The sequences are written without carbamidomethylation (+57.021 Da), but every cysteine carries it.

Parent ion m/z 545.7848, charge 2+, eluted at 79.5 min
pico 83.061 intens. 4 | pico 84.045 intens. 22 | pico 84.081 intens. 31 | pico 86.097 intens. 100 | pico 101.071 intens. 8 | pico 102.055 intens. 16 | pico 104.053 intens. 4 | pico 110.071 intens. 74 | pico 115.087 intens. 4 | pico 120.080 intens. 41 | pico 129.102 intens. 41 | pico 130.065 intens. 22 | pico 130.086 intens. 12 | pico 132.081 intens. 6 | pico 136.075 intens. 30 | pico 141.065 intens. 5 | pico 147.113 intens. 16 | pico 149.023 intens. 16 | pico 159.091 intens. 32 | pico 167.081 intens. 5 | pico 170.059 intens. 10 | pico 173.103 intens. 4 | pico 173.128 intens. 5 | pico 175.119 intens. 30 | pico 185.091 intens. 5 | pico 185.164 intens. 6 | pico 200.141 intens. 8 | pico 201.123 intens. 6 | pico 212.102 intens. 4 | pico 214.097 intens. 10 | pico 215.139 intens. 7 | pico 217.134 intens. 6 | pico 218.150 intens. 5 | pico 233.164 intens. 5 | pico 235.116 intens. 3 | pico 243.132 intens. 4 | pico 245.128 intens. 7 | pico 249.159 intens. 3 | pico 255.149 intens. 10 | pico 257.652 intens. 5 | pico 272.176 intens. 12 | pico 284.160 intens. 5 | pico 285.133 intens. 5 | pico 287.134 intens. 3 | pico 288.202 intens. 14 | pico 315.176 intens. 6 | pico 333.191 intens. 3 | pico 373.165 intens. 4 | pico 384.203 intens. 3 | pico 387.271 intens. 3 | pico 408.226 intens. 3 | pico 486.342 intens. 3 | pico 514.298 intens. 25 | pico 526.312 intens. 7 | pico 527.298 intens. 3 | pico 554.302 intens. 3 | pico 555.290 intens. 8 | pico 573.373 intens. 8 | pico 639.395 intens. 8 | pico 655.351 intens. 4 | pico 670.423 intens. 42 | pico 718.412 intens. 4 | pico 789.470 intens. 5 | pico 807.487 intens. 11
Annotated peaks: 86.10 -> Imm-L/I, 129.10 -> y1-H2O, 159.09 -> Imm-W, 84.08 -> Imm-K-NH3, 84.05 -> Imm-Q-NH3, 147.11 -> y1, 130.09 -> y1-NH3, 200.14 -> y2-H2O, 101.07 -> Imm-Q, 201.12 -> y2-NH3, 218.15 -> y2, 373.17 -> b2, 718.41 -> y7, 287.13 -> int. TGQ
Sequences that fit:
1. WWTGQTLAK - very likely, 90%
Calculated monoisotopic mass: 1089.5607 Da
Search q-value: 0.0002
Organism: Schistosoma mansoni
Measured neutral mass: 1089.555 Da
Order not shown by the fragments: T3-L7

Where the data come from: This sample is of Schistosoma mansoni origin. Experimental condition: material: male posterior third (back end); time: adult, 45 days after mouse infection; sex: male. Digest: trypsin.